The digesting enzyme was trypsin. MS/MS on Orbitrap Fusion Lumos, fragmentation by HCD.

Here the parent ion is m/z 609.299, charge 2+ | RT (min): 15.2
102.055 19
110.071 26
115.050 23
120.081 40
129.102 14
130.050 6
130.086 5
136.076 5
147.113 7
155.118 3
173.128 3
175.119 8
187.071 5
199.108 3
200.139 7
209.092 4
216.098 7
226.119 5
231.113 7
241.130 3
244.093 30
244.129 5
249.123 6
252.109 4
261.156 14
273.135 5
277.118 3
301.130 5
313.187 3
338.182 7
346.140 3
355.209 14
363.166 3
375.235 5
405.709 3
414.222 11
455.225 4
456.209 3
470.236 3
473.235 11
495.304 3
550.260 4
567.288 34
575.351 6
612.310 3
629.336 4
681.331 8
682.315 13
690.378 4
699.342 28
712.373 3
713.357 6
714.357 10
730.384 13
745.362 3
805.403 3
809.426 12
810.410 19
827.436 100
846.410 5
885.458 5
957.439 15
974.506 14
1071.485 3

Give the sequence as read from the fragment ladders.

Charge 2+ and m/z 609.299 put the neutral mass of the precursor at 1216.583 Da.

y series from the C-terminal end, starting value H2O + H+ (19.018):
y1 147.113: +128.095 = K
y2 261.156: +114.043 = N
y4 473.235: +212.079 = possibly D + P
y5 629.336: +156.101 = R
y6 730.384: +101.048 = T
y7 827.436: +97.052 = P
y8 974.506: +147.070 = F
Step from the final y ion to the whole peptide (MH+): 243.08 = possibly D + Q, or E + N, or G + W

b series, N-terminal residue first, counted from a proton (1.007):
b? 115.050: +114.043 = tentatively N, or G + G
b? 244.093: +129.043 = E
b? 745.362: +501.269 = a gap, not read here
b? 957.439: +212.077 = possibly D + P
b? 1071.485: +114.046 = N
Final b -> MH+ less water: 128.10 = K

Reading, N- to C-terminus: [114.043 Da]EFPTR[212.077 Da]NK (unresolved stretches are given as masses).

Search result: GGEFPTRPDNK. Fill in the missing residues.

GG weighs 114.043, for the gap of 114.043.
PD weighs 212.080, for the gap of 212.077.
Calculated mass 1216.584 Da; observed 1216.583 Da.

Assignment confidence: 0.99
Assignments: 827.44 y7 | 120.08 immonium F | 567.29 int(PTRPD) | 244.09 b3 | 115.05 b2 | 102.06 immonium E | 810.41 y7-NH3 | 957.44 b9 | 261.16 y2 | 355.21 int(PTR) | 129.10 y1-H2O | 974.51 y8 | 730.38 y6 | 809.43 y7-H2O | 414.22 y7^2 | 473.24 y4 | 681.33 int(PTRPDN) | 147.11 y1 | 216.10 a3 | 713.36 y6-NH3 | 249.12 int(EF-CO) | 130.09 y1-NH3 | 244.13 y2-NH3 | 187.07 int(GE) | 455.23 y4-H2O | 629.34 y5 | 612.31 y5-NH3 | 277.12 int(EF) | 405.71 y7-NH3^2 | 456.21 y4-NH3 | 199.11 int(PT) | 470.24 int(TRPD) | 712.37 y6-H2O | 1071.49 b10 | 745.36 b7